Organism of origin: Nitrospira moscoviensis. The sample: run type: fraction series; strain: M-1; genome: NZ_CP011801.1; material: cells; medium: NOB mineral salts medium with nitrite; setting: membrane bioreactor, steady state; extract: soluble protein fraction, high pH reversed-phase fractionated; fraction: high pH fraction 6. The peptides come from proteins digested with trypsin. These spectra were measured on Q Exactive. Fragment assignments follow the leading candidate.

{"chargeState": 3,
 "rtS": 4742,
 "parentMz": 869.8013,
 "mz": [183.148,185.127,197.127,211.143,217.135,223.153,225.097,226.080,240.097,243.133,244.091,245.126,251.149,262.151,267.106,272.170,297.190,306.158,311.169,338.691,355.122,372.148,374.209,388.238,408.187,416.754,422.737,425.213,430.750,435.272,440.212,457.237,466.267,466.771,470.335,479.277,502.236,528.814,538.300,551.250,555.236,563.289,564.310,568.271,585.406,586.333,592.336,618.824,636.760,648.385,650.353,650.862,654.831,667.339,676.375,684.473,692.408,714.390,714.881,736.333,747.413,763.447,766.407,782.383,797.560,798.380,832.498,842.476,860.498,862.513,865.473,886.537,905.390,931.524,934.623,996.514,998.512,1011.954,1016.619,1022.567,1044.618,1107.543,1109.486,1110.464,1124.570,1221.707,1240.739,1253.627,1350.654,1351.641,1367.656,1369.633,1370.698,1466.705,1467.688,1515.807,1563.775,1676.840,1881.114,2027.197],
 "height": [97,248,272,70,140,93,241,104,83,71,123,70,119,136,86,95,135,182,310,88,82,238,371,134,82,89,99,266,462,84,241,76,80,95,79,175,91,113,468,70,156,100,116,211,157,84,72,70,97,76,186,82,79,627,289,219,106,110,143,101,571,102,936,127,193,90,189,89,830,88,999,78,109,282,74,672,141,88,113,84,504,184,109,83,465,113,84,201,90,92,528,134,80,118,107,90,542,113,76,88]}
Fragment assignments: y7 = 865.473; y6 = 766.407; b8 = 860.498; y8 = 996.514; y5 = 667.339; b7 = 747.413; y13 = 1563.775; y11 = 1367.656; b10 = 1044.618; y4 = 538.300; y9 = 1124.570; b8(2+) = 430.750; b7(2+) = 374.209; internal-PVN = 311.169; internal-PAKEHI = 676.375; b9 = 931.524; internal-PV = 197.127; y3 = 425.213; b2 = 185.127; internal-PVNE = 440.212; internal-NEQ = 372.148; internal-PVNEQ = 568.271; y10 = 1253.627; a8 = 832.498; y9-17 = 1107.543; y2 = 262.151; internal-PAK = 297.190; y13(2+) = 782.383; internal-NE = 244.091; internal-HI = 251.149; y12 = 1466.705; a10 = 1016.619; y14 = 1676.840; internal-NE-18 = 226.080; internal-PAKEH = 563.289; internal-LP-28 = 183.148; b9(2+) M+1 = 466.771; internal-HI-28 = 223.153; b8-18 = 842.476; internal-EH = 267.106; internal-HIAL = 435.272; b12 = 1240.739; y3-17 = 408.187; b9(2+) = 466.267; b6-18 = 592.336; internal-EL = 243.133; internal-LP = 211.143; y2-17 = 245.126
First choice: ALPAKEHIALPVNEQMVVELYSR 99%
Modified residues: none
Chemical formula: C117H191N31O34S
Theoretical neutral mass: 2606.3890 Da
Share of listed intensity explained: 70%
Cleavages seen: 16 of 22
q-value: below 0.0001
Source protein: Small ribosomal subunit protein uS4 (rpsD, A0A0K2G9P3)
Organism: Nitrospira moscoviensis
Measured neutral mass: 2606.382 Da